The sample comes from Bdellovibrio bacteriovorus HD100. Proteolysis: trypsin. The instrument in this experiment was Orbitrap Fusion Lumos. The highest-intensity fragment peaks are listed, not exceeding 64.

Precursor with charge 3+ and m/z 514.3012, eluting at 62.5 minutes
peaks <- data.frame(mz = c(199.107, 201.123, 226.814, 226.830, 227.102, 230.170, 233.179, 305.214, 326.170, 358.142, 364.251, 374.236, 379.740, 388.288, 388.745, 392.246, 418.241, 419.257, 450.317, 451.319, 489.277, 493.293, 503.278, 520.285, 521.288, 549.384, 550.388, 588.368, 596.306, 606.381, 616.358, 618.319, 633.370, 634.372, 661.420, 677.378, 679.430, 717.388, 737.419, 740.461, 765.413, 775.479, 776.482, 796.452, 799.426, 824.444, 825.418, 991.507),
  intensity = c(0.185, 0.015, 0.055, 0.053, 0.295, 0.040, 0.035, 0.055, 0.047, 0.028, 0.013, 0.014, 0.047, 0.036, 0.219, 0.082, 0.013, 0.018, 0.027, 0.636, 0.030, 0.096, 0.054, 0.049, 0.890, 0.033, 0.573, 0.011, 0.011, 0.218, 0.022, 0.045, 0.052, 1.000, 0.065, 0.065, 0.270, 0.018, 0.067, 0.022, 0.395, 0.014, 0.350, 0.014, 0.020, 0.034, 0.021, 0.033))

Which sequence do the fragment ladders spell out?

Neutral precursor mass: 1539.882 Da, from m/z 514.3012 at charge 3+.

y series, reading in from the C-terminus, initial value water plus a proton (19.018):
y1 451.319: +432.301 = K(+304.21)
y2 550.388: +99.069 = V
y3 679.430: +129.042 = E
y4 776.482: +97.052 = P
Difference between MH+ and the last y ion: 764.41 = a stretch of undetermined residues

Reading from the N-terminal end, the b series starts at a proton (1.007):
b1 392.246: +391.239 = S with the terminal +304.21
b2 521.288: +129.042 = E
b3 634.372: +113.084 = L/I
b4 765.413: +131.041 = M
b6 991.507: +226.094 = tentatively E + P, order unknown
From the last b ion to the whole peptide (MH+, less water): 531.37 = tentatively K(+304.21) + V, order unknown

For the matched peptide, (+304.21)-SEIMPEVK(+304.21), the calculated mass is 1539.883 Da. The ladders do not distinguish L from I.

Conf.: confident
Fragment assignments: 451.319 y1, 550.388 y2, 679.430 y3, 776.482 y4, 388.745 y4++, 392.246 b1, 521.288 b2, 634.372 b3, 765.413 b4, 991.507 b6, 661.420 y3-H2O, 379.740 y4-H2O++, 503.278 b2-H2O, 616.358 b3-H2O, 364.251 a1, 493.293 a2, 606.381 a3, 737.419 a4, 199.107 int PE-CO, 227.102 int PE, 326.170 int PEV, 358.142 int MPE, 305.214 intact tag